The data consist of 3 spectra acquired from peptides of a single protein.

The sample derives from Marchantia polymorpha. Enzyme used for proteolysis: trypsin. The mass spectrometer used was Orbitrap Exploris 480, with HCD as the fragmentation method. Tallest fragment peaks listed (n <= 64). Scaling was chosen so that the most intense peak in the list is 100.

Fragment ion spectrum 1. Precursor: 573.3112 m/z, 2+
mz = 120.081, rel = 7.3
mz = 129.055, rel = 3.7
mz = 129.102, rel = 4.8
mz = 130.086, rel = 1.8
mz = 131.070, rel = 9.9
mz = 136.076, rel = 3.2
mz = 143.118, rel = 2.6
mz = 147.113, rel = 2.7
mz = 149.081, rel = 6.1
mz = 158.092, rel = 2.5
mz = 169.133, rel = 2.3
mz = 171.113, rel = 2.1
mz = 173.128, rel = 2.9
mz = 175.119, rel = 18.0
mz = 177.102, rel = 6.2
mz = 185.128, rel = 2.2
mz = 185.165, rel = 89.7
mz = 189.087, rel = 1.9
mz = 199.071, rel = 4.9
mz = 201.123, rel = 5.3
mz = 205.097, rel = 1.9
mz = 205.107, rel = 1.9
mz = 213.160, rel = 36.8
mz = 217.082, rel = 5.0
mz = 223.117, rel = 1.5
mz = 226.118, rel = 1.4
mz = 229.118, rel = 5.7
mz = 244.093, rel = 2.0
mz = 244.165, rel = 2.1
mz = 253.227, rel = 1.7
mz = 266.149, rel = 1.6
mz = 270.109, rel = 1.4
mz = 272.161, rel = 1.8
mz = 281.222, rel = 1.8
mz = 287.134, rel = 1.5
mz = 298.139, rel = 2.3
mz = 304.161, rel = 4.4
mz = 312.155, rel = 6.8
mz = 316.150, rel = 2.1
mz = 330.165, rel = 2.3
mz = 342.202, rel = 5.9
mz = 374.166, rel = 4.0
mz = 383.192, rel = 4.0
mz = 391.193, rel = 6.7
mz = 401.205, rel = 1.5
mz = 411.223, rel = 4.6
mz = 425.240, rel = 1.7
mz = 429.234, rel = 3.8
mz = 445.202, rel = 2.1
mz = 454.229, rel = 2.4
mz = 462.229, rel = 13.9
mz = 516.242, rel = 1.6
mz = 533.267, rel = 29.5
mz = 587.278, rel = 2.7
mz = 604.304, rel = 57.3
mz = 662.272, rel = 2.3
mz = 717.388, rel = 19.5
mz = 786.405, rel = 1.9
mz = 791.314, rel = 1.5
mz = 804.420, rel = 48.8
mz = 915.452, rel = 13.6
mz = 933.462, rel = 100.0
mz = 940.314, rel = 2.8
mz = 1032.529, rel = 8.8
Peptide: LVESLAAASER (prob. 99%)
Interpreted peaks:
mz = 120.081, rel = 7.3, assignment = ?
mz = 129.055, rel = 3.7, assignment = ?
mz = 129.102, rel = 4.8, assignment = ?
mz = 130.086, rel = 1.8, assignment = ?
mz = 131.070, rel = 9.9, assignment = ?
mz = 136.076, rel = 3.2, assignment = ?
mz = 143.118, rel = 2.6, assignment = ?
mz = 147.113, rel = 2.7, assignment = ?
mz = 149.081, rel = 6.1, assignment = ?
mz = 158.092, rel = 2.5, assignment = y1-17
mz = 169.133, rel = 2.3, assignment = ?
mz = 171.113, rel = 2.1, assignment = ?
mz = 173.128, rel = 2.9, assignment = int(SL-28)
mz = 175.119, rel = 18.0, assignment = y1
mz = 177.102, rel = 6.2, assignment = ?
mz = 185.128, rel = 2.2, assignment = int(LA)
mz = 185.165, rel = 89.7, assignment = a2
mz = 189.087, rel = 1.9, assignment = int(ES-28)
mz = 199.071, rel = 4.9, assignment = int(ES-18)
mz = 201.123, rel = 5.3, assignment = int(SL)
mz = 205.097, rel = 1.9, assignment = ?
mz = 205.107, rel = 1.9, assignment = ?
mz = 213.160, rel = 36.8, assignment = b2
mz = 217.082, rel = 5.0, assignment = int(ES)
mz = 223.117, rel = 1.5, assignment = ?
mz = 226.118, rel = 1.4, assignment = ?
mz = 229.118, rel = 5.7, assignment = int(VE)
mz = 244.093, rel = 2.0, assignment = ?
mz = 244.165, rel = 2.1, assignment = ?
mz = 253.227, rel = 1.7, assignment = ?
mz = 266.149, rel = 1.6, assignment = ?
mz = 270.109, rel = 1.4, assignment = ?
mz = 272.161, rel = 1.8, assignment = int(SLA)
mz = 281.222, rel = 1.8, assignment = ?
mz = 287.134, rel = 1.5, assignment = y2-17
mz = 298.139, rel = 2.3, assignment = int(VES-18)
mz = 304.161, rel = 4.4, assignment = y2
mz = 312.155, rel = 6.8, assignment = int(ESL-18)
mz = 316.150, rel = 2.1, assignment = int(VES)
mz = 330.165, rel = 2.3, assignment = int(ESL)
mz = 342.202, rel = 5.9, assignment = b3
mz = 374.166, rel = 4.0, assignment = y3-17
mz = 383.192, rel = 4.0, assignment = ?
mz = 391.193, rel = 6.7, assignment = y3
mz = 401.205, rel = 1.5, assignment = int(ESLA)
mz = 411.223, rel = 4.6, assignment = b4-18
mz = 425.240, rel = 1.7, assignment = ?
mz = 429.234, rel = 3.8, assignment = b4
mz = 445.202, rel = 2.1, assignment = y4-17
mz = 454.229, rel = 2.4, assignment = ?
mz = 462.229, rel = 13.9, assignment = y4
mz = 516.242, rel = 1.6, assignment = y5-17
mz = 533.267, rel = 29.5, assignment = y5
mz = 587.278, rel = 2.7, assignment = y6-17
mz = 604.304, rel = 57.3, assignment = y6
mz = 662.272, rel = 2.3, assignment = ?
mz = 717.388, rel = 19.5, assignment = y7
mz = 786.405, rel = 1.9, assignment = y8-18
mz = 791.314, rel = 1.5, assignment = ?
mz = 804.420, rel = 48.8, assignment = y8
mz = 915.452, rel = 13.6, assignment = y9-18
mz = 933.462, rel = 100.0, assignment = y9
mz = 940.314, rel = 2.8, assignment = ?
mz = 1032.529, rel = 8.8, assignment = y10

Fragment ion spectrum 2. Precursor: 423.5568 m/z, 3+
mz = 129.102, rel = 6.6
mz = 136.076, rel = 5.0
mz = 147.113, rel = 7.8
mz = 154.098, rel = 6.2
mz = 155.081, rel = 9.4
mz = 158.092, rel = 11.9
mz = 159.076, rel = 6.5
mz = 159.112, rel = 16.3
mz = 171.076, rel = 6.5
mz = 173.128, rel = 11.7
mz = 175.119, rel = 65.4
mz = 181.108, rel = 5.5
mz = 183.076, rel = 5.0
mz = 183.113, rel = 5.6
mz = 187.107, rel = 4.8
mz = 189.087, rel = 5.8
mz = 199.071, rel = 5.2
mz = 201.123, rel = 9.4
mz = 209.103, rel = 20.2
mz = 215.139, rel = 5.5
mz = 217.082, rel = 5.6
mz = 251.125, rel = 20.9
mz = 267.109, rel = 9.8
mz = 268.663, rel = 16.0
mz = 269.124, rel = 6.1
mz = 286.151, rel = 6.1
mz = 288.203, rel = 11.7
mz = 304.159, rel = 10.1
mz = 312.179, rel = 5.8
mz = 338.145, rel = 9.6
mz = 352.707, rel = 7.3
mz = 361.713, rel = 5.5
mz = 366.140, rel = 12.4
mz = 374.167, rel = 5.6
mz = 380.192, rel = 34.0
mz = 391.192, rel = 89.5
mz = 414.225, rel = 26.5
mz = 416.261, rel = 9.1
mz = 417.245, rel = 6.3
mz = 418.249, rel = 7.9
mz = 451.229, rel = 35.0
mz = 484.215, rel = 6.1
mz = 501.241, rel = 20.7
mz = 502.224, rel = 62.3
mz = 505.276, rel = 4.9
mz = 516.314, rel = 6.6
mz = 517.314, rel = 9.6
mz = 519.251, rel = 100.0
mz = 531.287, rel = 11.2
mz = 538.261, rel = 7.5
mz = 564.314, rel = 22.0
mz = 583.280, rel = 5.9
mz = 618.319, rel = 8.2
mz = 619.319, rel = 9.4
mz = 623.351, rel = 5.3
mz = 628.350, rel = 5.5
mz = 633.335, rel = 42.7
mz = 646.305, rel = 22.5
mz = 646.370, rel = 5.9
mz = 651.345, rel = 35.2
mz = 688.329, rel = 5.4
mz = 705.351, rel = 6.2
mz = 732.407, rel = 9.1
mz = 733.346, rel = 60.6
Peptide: LEHALSVQSER (prob. 99%)
Interpreted peaks:
mz = 129.102, rel = 6.6, assignment = ?
mz = 136.076, rel = 5.0, assignment = ?
mz = 147.113, rel = 7.8, assignment = ?
mz = 154.098, rel = 6.2, assignment = ?
mz = 155.081, rel = 9.4, assignment = ?
mz = 158.092, rel = 11.9, assignment = y1-17
mz = 159.076, rel = 6.5, assignment = ?
mz = 159.112, rel = 16.3, assignment = int(SV-28)
mz = 171.076, rel = 6.5, assignment = ?
mz = 173.128, rel = 11.7, assignment = int(LS-28)
mz = 175.119, rel = 65.4, assignment = y1
mz = 181.108, rel = 5.5, assignment = int(HA-28)
mz = 183.076, rel = 5.0, assignment = ?
mz = 183.113, rel = 5.6, assignment = int(LS-18)
mz = 187.107, rel = 4.8, assignment = int(SV)
mz = 189.087, rel = 5.8, assignment = int(SE-28)
mz = 199.071, rel = 5.2, assignment = int(SE-18)
mz = 201.123, rel = 9.4, assignment = int(LS)
mz = 209.103, rel = 20.2, assignment = int(HA)
mz = 215.139, rel = 5.5, assignment = a2
mz = 217.082, rel = 5.6, assignment = int(SE)
mz = 251.125, rel = 20.9, assignment = y4-18^2
mz = 267.109, rel = 9.8, assignment = int(EH)
mz = 268.663, rel = 16.0, assignment = ?
mz = 269.124, rel = 6.1, assignment = ?
mz = 286.151, rel = 6.1, assignment = y2-18
mz = 288.203, rel = 11.7, assignment = ?
mz = 304.159, rel = 10.1, assignment = y2
mz = 312.179, rel = 5.8, assignment = ?
mz = 338.145, rel = 9.6, assignment = int(EHA)
mz = 352.707, rel = 7.3, assignment = ?
mz = 361.713, rel = 5.5, assignment = ?
mz = 366.140, rel = 12.4, assignment = ?
mz = 374.167, rel = 5.6, assignment = y3-17
mz = 380.192, rel = 34.0, assignment = b3
mz = 391.192, rel = 89.5, assignment = y3
mz = 414.225, rel = 26.5, assignment = ?
mz = 416.261, rel = 9.1, assignment = ?
mz = 417.245, rel = 6.3, assignment = ?
mz = 418.249, rel = 7.9, assignment = ?
mz = 451.229, rel = 35.0, assignment = b4
mz = 484.215, rel = 6.1, assignment = ?
mz = 501.241, rel = 20.7, assignment = y4-18
mz = 502.224, rel = 62.3, assignment = y4-17
mz = 505.276, rel = 4.9, assignment = ?
mz = 516.314, rel = 6.6, assignment = ?
mz = 517.314, rel = 9.6, assignment = ?
mz = 519.251, rel = 100.0, assignment = y4
mz = 531.287, rel = 11.2, assignment = ?
mz = 538.261, rel = 7.5, assignment = ?
mz = 564.314, rel = 22.0, assignment = b5
mz = 583.280, rel = 5.9, assignment = ?
mz = 618.319, rel = 8.2, assignment = y5
mz = 619.319, rel = 9.4, assignment = ?
mz = 623.351, rel = 5.3, assignment = a6
mz = 628.350, rel = 5.5, assignment = ?
mz = 633.335, rel = 42.7, assignment = b6-18
mz = 646.305, rel = 22.5, assignment = ?
mz = 646.370, rel = 5.9, assignment = ?
mz = 651.345, rel = 35.2, assignment = b6
mz = 688.329, rel = 5.4, assignment = y6-17
mz = 705.351, rel = 6.2, assignment = y6
mz = 732.407, rel = 9.1, assignment = b7-18
mz = 733.346, rel = 60.6, assignment = ?

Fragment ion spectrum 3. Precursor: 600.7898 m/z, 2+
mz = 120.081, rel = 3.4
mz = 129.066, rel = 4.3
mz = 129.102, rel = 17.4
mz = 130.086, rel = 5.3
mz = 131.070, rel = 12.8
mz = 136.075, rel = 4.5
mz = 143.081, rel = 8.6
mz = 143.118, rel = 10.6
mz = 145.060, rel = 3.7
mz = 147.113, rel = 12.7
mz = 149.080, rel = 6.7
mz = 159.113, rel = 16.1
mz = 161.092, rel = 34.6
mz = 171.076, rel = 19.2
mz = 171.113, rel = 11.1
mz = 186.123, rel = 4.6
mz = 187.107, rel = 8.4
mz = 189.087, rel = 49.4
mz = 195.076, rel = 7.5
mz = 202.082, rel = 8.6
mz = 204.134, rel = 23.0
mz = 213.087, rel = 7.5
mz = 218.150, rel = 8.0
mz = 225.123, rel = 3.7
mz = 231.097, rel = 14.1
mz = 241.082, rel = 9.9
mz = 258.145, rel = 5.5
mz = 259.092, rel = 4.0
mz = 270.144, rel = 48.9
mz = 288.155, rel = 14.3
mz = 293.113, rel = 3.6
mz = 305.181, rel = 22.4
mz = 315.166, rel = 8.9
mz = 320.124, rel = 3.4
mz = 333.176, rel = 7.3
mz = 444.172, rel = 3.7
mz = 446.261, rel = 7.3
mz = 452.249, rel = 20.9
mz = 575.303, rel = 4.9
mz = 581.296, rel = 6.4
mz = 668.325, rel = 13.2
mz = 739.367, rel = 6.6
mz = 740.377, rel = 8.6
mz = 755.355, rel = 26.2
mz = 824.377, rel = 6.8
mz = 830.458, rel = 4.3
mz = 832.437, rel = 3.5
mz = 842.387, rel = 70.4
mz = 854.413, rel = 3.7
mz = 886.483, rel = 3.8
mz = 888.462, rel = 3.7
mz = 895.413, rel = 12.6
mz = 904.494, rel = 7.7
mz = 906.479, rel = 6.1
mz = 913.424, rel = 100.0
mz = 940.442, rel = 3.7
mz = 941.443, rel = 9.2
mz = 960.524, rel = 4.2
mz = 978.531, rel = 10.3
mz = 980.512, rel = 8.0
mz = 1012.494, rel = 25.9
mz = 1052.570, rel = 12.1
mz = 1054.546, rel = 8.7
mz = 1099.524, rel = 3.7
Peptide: TSVASSSEFSAK (prob. 99%)
Interpreted peaks:
mz = 120.081, rel = 3.4, assignment = immonium F
mz = 129.066, rel = 4.3, assignment = ?
mz = 129.102, rel = 17.4, assignment = y1-18
mz = 130.086, rel = 5.3, assignment = y1-17
mz = 131.070, rel = 12.8, assignment = ?
mz = 136.075, rel = 4.5, assignment = ?
mz = 143.081, rel = 8.6, assignment = ?
mz = 143.118, rel = 10.6, assignment = int(VA-28)
mz = 145.060, rel = 3.7, assignment = ?
mz = 147.113, rel = 12.7, assignment = y1
mz = 149.080, rel = 6.7, assignment = ?
mz = 159.113, rel = 16.1, assignment = int(SV-28)
mz = 161.092, rel = 34.6, assignment = a2
mz = 171.076, rel = 19.2, assignment = b2-18
mz = 171.113, rel = 11.1, assignment = int(VA)
mz = 186.123, rel = 4.6, assignment = ?
mz = 187.107, rel = 8.4, assignment = int(SV)
mz = 189.087, rel = 49.4, assignment = b2
mz = 195.076, rel = 7.5, assignment = ?
mz = 202.082, rel = 8.6, assignment = ?
mz = 204.134, rel = 23.0, assignment = ?
mz = 213.087, rel = 7.5, assignment = ?
mz = 218.150, rel = 8.0, assignment = y2
mz = 225.123, rel = 3.7, assignment = ?
mz = 231.097, rel = 14.1, assignment = ?
mz = 241.082, rel = 9.9, assignment = ?
mz = 258.145, rel = 5.5, assignment = int(SVA)
mz = 259.092, rel = 4.0, assignment = ?
mz = 270.144, rel = 48.9, assignment = b3-18
mz = 288.155, rel = 14.3, assignment = b3
mz = 293.113, rel = 3.6, assignment = ?
mz = 305.181, rel = 22.4, assignment = y3
mz = 315.166, rel = 8.9, assignment = ?
mz = 320.124, rel = 3.4, assignment = ?
mz = 333.176, rel = 7.3, assignment = ?
mz = 444.172, rel = 3.7, assignment = ?
mz = 446.261, rel = 7.3, assignment = ?
mz = 452.249, rel = 20.9, assignment = y4
mz = 575.303, rel = 4.9, assignment = ?
mz = 581.296, rel = 6.4, assignment = y5
mz = 668.325, rel = 13.2, assignment = y6
mz = 739.367, rel = 6.6, assignment = ?
mz = 740.377, rel = 8.6, assignment = ?
mz = 755.355, rel = 26.2, assignment = y7
mz = 824.377, rel = 6.8, assignment = y8-18
mz = 830.458, rel = 4.3, assignment = ?
mz = 832.437, rel = 3.5, assignment = ?
mz = 842.387, rel = 70.4, assignment = y8
mz = 854.413, rel = 3.7, assignment = ?
mz = 886.483, rel = 3.8, assignment = ?
mz = 888.462, rel = 3.7, assignment = ?
mz = 895.413, rel = 12.6, assignment = y9-18
mz = 904.494, rel = 7.7, assignment = ?
mz = 906.479, rel = 6.1, assignment = ?
mz = 913.424, rel = 100.0, assignment = y9
mz = 940.442, rel = 3.7, assignment = ?
mz = 941.443, rel = 9.2, assignment = ?
mz = 960.524, rel = 4.2, assignment = ?
mz = 978.531, rel = 10.3, assignment = ?
mz = 980.512, rel = 8.0, assignment = ?
mz = 1012.494, rel = 25.9, assignment = y10
mz = 1052.570, rel = 12.1, assignment = ?
mz = 1054.546, rel = 8.7, assignment = ?
mz = 1099.524, rel = 3.7, assignment = y11

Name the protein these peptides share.
C2 domain-containing protein (AXG93_879s1070, A0A176WS12).